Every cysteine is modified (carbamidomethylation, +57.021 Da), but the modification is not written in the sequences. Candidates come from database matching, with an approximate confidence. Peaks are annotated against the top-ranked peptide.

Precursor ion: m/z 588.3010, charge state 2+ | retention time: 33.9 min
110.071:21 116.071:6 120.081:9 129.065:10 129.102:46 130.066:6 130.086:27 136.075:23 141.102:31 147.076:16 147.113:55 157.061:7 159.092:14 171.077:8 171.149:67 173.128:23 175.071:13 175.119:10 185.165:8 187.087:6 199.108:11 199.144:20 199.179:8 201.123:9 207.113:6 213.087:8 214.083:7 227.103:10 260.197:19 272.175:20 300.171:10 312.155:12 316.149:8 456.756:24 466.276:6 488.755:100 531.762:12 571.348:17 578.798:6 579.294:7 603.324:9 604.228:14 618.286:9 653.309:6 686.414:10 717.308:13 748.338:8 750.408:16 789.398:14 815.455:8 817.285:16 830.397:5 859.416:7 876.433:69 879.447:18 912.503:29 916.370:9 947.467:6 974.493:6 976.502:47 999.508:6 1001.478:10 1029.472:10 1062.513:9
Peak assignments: y7 = 876.433; y1 = 147.113; y1-H2O = 129.102; y1-NH3 = 130.086; a2 = 272.175; immonium W = 159.092; y6 = 789.398; y8++ = 531.762; b2 = 300.171; y5 = 603.324; y8 = 1062.513; y7-NH3 = 859.416; parent-H2O++ = 579.294
Matches:
1. LWSWGRNEK, 0.99
PTMs: none
Matched intensity: 28%
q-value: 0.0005
Observed mass: 1174.587 Da
Order not fixed by the main ion series: G5-E8

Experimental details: The study's record names Homo sapiens and Mus musculus. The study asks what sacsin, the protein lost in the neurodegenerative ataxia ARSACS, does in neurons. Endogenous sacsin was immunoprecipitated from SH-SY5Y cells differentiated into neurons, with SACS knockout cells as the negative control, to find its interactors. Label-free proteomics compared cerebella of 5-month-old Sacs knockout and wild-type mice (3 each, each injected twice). Mouse cerebellum lysed in 8 M urea, in-solution trypsin digestion, label-free nLC-ESI-MS/MS on Orbitrap Exploris 480; sacsin immunoprecipitation eluates from differentiated SH-SY5Y cells analysed on Q Exactive HF. The proteins underwent trypsin digestion. Fragmented using HCD.